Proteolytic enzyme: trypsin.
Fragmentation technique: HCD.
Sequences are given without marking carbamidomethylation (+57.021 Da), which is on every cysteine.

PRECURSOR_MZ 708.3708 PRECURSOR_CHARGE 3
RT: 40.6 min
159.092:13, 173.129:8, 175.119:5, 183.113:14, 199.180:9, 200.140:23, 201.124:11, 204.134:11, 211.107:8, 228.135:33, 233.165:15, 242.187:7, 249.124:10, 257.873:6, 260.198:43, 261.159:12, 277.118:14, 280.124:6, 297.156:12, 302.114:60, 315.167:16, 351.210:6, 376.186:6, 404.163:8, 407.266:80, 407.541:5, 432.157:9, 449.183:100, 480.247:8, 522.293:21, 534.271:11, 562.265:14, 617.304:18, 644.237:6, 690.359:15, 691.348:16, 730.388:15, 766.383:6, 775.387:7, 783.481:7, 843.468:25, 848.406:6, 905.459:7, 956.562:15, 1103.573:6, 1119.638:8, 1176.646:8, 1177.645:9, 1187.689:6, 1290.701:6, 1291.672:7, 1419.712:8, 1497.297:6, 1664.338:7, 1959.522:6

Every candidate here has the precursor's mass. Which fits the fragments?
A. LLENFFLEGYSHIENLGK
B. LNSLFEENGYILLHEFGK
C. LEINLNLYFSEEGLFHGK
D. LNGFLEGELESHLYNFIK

B: LNSLFEENGYILLHEFGK. The matched b and y ions number 1 for A, 12 for B, 1 for C and 5 for D.

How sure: 0.99
Peak assignments: 200.140 -> a2; 204.134 -> y2; 211.107 -> b2-NH3; 228.135 -> b2; 297.156 -> b3-H2O; 315.167 -> b3; 480.247 -> y4; 617.304 -> y5; 730.388 -> y6; 766.383 -> y13-NH3++; 843.468 -> y7; 956.562 -> y8; 1119.638 -> y9; 1176.646 -> y10; 1177.645 -> y10 isotope; 1290.701 -> y11; 1419.712 -> y12